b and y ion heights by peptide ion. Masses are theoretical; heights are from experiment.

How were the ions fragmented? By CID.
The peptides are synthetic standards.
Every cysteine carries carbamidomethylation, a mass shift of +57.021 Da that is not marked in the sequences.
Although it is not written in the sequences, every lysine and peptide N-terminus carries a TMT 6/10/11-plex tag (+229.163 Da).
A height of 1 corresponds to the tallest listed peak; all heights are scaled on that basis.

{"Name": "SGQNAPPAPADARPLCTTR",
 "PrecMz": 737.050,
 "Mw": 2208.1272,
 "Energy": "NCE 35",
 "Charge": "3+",
 "m_z": [317.202,374.224,377.214,452.245,487.764,502.282,537.245,545.277,580.796,616.325,629.322,650.329,664.841,687.362,713.367,747.382,761.893,784.415,797.412,854.433,881.468,916.967,918.463,946.973,952.505,974.520,1018.015,1235.622],
 "I": [0.01,0.03,0.01,0.01,1.00,0.03,0.02,0.02,0.26,0.11,0.06,0.01,0.02,0.25,0.06,0.18,0.16,0.02,0.04,0.05,0.01,0.02,0.01,0.06,0.07,0.06,0.03,0.25],
 "ann": ["b1","b2","y3","y7^2","y8^2","b3","y4","y9^2","y10^2","b4","y11^2","y5","y12^2","b5","y13^2","y6","y14^2","b6","y15^2","y16^2","b7","b16^2","y17^2","y18^2","b8","y8","b18^2","b11"]}

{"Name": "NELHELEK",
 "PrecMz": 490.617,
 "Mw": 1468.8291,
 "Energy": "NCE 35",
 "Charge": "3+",
 "m_z": [344.213,362.203,376.276,426.724,442.756,473.256,483.266,499.298,505.318,547.788,586.340,618.402,723.399,747.445],
 "I": [0.01,0.31,0.22,1.00,0.06,0.28,0.14,0.15,0.34,0.18,0.29,0.46,0.08,0.26],
 "ann": ["b1","b4^2","y1","b5^2","y5^2","b2","b6^2","y6^2","y2","b7^2","b3","y3","b4","y4"]}

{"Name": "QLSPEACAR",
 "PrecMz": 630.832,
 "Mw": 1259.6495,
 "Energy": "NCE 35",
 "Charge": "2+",
 "m_z": [246.156,303.637,358.229,406.187,471.313,477.224,558.345,606.266,655.398,703.319,784.440,790.351,855.477,903.435,1015.508,1086.545],
 "I": [0.04,0.01,0.73,0.03,0.50,1.00,0.81,0.04,0.02,0.62,0.97,0.74,0.32,0.90,0.23,0.21],
 "ann": ["y2","y5^2","b1","y3","b2","y4","b3","y5","b4","y6","b5","y7","b6","y8","b7","b8"]}

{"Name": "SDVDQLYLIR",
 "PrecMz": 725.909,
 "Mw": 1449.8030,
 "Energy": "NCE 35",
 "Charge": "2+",
 "m_z": [288.203,317.202,401.287,432.229,531.298,564.350,646.325,677.434,774.383,805.493,887.467,920.520,1019.588,1050.531,1134.615,1163.615,1276.699],
 "I": [0.02,0.05,0.03,0.43,0.08,0.06,1.00,0.05,0.20,0.96,0.28,0.11,0.36,0.22,0.08,0.20,0.13],
 "ann": ["y2","b1","y3","b2","b3","y4","b4","y5","b5","y6","b6","y7","y8","b7","y9","b8","b9"]}

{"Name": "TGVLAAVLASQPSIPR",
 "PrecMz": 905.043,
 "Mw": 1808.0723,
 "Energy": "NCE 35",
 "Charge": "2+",
 "m_z": [272.172,331.218,385.256,388.239,428.238,472.288,487.308,569.341,600.392,661.893,671.429,697.399,711.427,739.938,742.466,784.431,841.534,855.468,954.619,968.552,1025.656,1067.621,1112.688,1138.658,1209.695,1240.746,1322.779,1337.799,1421.848,1424.831,1478.869,1537.915,1634.968],
 "I": [0.12,0.12,0.04,0.31,0.02,0.04,0.72,0.78,0.75,0.01,0.86,0.20,0.02,0.07,1.00,0.58,1.00,0.75,0.60,0.89,0.52,0.66,0.22,0.85,0.92,0.38,0.78,0.01,0.10,0.04,0.34,0.22,0.04],
 "ann": ["y2","b1","y3","b2","y8^2","y4","b3","y5","b4","y13^2","b5","y6","y14^2","y15^2","b6","y7","b7","y8","b8","y9","b9","y10","b10","y11","y12","b11","y13","b12","y14","b13","y15","b14","b15"]}

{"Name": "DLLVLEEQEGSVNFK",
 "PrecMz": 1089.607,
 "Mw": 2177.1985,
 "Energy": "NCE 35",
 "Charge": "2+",
 "m_z": [345.197,376.276,458.281,523.344,571.365,637.387,670.434,736.456,783.518,804.428,823.488,880.509,912.560,1009.552,1041.603,1137.610,1169.661,1266.653,1298.704,1355.726,1395.695,1442.758,1508.779,1541.826,1607.848,1655.869,1720.932,1802.937,1834.016],
 "I": [0.29,0.16,0.43,0.23,0.91,0.41,1.00,0.16,0.55,0.04,0.20,0.73,0.64,0.38,0.45,0.27,0.30,0.52,0.43,0.16,0.59,0.12,0.75,0.07,0.34,0.11,0.11,0.11,0.11],
 "ann": ["b1","y1","b2","y2","b3","y3","b4","y4","b5","y12^2","y5","y6","b6","y7","b7","y8","b8","y9","b9","b10","y10","b11","y11","b12","y12","b13","y13","b14","y14"]}

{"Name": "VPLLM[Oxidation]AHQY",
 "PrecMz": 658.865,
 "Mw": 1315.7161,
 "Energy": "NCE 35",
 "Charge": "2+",
 "m_z": [310.140,329.239,447.199,494.750,504.299,518.236,539.375,568.328,652.460,778.355,799.495,870.532,988.492,1007.591],
 "I": [0.06,0.26,0.10,0.02,0.40,0.06,0.04,1.00,0.06,0.02,0.10,0.24,0.40,0.22],
 "ann": ["y2","b1","y3","y8^2","b7^2","y4","b3","b8^2","b4","y6","b5","b6","y8","b7"]}

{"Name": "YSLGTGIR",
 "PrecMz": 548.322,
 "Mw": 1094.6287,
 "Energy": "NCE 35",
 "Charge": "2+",
 "m_z": [175.119,288.203,345.224,393.234,446.272,480.266,503.294,593.350,616.378,650.371,703.410,751.419,808.440,921.524],
 "I": [0.26,0.03,0.06,0.29,0.05,0.27,0.22,0.21,0.19,0.22,0.59,0.27,1.00,0.52],
 "ann": ["y1","y2","y3","b1","y4","b2","y5","b3","y6","b4","y7","b5","b6","b7"]}